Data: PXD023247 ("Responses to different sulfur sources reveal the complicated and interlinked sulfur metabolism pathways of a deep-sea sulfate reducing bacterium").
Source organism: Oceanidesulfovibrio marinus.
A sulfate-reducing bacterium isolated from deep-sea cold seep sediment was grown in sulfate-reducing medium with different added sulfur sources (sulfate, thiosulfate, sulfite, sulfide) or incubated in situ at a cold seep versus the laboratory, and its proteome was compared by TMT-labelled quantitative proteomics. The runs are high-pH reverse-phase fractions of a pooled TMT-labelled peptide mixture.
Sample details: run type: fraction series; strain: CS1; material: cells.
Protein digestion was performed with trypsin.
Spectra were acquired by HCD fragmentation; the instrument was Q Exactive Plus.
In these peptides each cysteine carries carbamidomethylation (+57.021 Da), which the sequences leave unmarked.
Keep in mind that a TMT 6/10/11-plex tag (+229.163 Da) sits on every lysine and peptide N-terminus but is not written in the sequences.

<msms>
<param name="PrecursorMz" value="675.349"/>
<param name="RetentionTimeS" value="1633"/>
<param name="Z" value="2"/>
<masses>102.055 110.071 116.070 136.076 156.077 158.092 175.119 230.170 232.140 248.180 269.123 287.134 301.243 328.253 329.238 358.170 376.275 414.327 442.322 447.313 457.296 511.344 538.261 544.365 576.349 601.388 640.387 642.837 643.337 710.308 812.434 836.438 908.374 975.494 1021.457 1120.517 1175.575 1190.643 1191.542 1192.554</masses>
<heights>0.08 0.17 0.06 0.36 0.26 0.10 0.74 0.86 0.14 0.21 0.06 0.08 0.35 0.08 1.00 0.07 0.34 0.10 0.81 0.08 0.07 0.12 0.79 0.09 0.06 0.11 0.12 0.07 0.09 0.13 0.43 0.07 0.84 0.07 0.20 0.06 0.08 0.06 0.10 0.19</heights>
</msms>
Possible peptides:
1) VLS[Dehydrated]EGDYAER	0.80
2) VLSE[Dehydrated]GDYAER	0.10
Protein: sulfate adenylyltransferase (sat, A0A6P1ZKR7) | Protein positions: 172-181
Fragment matches, taking the likeliest candidate: imm(E) 102.055 | imm(Y) 136.076 | y1-NH3+ 158.092 | y1+ 175.119 | whole tag 230.170 | y2-NH3+ 287.134 | a1+ 301.243 | b1+ 329.238 | y3-NH3+ 358.170 | a2+ 414.327 | b2+ 442.322 | b3+ 511.344 | y4+ 538.261 | b4+ 640.387 | y6+ 710.308 | b6+ 812.434 | y8+ 908.374 | b7+ 975.494 | y9+ 1021.457 | b9+ 1175.575